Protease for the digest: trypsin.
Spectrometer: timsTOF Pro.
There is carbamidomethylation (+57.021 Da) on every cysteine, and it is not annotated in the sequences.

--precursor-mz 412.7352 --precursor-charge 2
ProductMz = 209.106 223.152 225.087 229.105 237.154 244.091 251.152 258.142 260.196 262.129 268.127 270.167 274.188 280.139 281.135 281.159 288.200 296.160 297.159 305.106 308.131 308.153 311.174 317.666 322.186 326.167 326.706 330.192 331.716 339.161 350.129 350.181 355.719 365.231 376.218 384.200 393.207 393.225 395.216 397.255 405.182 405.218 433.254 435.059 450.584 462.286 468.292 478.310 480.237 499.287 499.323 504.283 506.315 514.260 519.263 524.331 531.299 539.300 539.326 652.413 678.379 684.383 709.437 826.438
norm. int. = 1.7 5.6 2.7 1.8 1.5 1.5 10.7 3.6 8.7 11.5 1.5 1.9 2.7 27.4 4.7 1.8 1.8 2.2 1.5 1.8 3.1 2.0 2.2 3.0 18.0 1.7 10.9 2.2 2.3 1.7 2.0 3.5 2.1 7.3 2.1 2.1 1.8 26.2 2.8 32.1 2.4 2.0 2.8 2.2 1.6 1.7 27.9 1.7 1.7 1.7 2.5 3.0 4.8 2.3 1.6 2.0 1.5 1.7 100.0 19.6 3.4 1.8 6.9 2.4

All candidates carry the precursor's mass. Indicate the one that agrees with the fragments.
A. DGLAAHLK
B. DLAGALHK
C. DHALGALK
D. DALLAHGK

A, DGLAAHLK. Number of matched b and y ions: 8 for A, 3 for B, 2 for C and 2 for D.

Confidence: 99%
Marked peaks: 539.326 [y5], 397.255 [y3], 468.292 [y4], 280.139 [int. AAH], 393.225 [int. LAAH], 652.413 [y6], 322.186 [int. AHL], 326.706 [y6++], 251.152 [int. HL], 260.196 [y2], 709.437 [y7], 258.142 [a3], 270.167 [y5++], 339.161 [b4-H2O], 268.127 [b3-H2O]